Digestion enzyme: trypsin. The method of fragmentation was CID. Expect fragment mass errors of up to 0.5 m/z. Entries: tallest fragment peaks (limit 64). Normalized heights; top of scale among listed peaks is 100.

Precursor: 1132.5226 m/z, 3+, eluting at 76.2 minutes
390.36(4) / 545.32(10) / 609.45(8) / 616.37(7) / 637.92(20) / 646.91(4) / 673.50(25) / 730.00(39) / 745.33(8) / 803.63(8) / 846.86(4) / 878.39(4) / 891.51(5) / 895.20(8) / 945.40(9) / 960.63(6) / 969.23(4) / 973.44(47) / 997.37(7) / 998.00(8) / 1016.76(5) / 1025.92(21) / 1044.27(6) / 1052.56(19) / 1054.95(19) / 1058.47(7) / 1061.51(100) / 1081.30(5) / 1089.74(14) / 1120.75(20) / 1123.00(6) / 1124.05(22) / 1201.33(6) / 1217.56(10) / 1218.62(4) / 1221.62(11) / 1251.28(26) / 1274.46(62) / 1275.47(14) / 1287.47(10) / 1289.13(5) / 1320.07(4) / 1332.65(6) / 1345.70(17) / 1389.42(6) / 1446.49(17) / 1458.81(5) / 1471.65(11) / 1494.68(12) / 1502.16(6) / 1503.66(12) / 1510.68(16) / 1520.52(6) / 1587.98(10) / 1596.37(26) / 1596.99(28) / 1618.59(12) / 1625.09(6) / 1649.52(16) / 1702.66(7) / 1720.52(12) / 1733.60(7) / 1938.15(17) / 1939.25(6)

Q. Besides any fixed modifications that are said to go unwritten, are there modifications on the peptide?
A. No modifications to list.

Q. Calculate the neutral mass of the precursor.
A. Applying (m/z − 1.00728) × 3 yields 3394.546 Da.

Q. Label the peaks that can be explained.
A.
390.36	y3
609.45	y11(2+)
637.92	y12(2+)
673.50	y13(2+)
730.00	y14(2+)
803.63	y15(2+)
846.86	y16(2+)
878.39	b7-NH3
891.51	y8
997.37	y19(2+)
1025.92	b17(2+)
1052.56	b18-H2O(2+)
1054.95	y20(2+)
1061.51	b18(2+)
1120.75	y10
1217.56	y11
1218.62	y11 isotope
1251.28	y23(2+)
1274.46	y12
1275.47	y12 isotope
1287.47	b10
1332.65	y24(2+)
1345.70	y13
1446.49	y26(2+)
1458.81	y14
1494.68	b27-H2O(2+)
1503.66	b27(2+)
1510.68	y27(2+)
1587.98	b28-H2O(2+) or y15-H2O
1596.99	b28(2+)

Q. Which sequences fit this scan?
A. DFIQNNYTQYDGDESFLAGPTQATDTLWGK
Assignment confidence: secure, 99%

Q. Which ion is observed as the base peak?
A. Ion b18(2+) is the peak at m/z 1061.51: the first 18 residues (DFIQNNYTQYDGDESFLA), charge 2+.

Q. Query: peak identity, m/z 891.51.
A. m/z 891.51, ion y8, the last 8 residues (ATDTLWGK), charge 1+.

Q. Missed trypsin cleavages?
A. None present.